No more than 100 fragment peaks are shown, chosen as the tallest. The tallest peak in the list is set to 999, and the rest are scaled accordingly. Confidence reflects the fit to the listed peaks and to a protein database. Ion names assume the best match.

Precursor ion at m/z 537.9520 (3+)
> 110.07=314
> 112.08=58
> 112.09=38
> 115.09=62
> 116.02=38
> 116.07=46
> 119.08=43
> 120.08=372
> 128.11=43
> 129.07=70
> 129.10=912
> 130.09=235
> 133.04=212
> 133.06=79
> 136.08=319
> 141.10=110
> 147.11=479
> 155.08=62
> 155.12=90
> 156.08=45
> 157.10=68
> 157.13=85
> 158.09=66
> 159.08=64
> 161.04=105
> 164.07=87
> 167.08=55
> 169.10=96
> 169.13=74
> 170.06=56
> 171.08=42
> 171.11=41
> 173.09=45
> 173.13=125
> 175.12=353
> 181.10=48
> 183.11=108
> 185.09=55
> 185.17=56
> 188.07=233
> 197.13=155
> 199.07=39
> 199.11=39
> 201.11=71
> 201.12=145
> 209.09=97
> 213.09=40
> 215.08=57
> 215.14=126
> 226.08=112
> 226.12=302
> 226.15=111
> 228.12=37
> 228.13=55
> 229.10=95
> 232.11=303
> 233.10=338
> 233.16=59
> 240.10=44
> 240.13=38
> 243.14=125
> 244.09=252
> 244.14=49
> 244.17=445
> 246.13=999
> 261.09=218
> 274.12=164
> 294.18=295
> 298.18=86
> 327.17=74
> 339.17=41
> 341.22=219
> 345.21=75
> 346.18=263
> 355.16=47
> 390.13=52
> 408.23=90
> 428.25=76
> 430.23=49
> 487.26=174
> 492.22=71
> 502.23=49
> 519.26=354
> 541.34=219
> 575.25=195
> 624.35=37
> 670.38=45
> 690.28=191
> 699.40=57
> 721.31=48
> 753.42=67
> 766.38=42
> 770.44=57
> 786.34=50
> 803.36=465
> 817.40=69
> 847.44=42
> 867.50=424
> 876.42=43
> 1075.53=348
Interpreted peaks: y1 +K 147.11, y2 +P 244.17, y3 +T 345.21, y5 +PV 541.34, y7 +SA 699.40, y8 +A 770.44, y9 +P 867.50, b2 +ME 261.09, b3 +E 390.13, y1-H2O 129.10, y1-NH3 130.09, y2-H2O 226.15, y6-NH3++ 298.18, y8-NH3 753.42, a2 233.10
Peptide: MEEINKPASAPVTPK (confident, 99%)
Mods: none
Molecular formula: C70H118N18O23S
Calculated mass: 1610.8338 Da
Mass error: +0.2 ppm
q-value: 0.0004
Source protein: SAP30-binding protein (LOC118265914, A0A2H1W3S1)

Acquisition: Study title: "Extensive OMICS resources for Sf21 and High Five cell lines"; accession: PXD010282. The study's record names Spodoptera frugiperda and Trichoplusia ni. The sample: strain: Sf21; material: cells; extract: tryptic peptides, high pH reversed-phase prefractionated; method: MaxQuant Andromeda peak list, HCD FTMS. Proteins were digested with trypsin. The software merged each recognised isotope cluster into one peak at charge 1.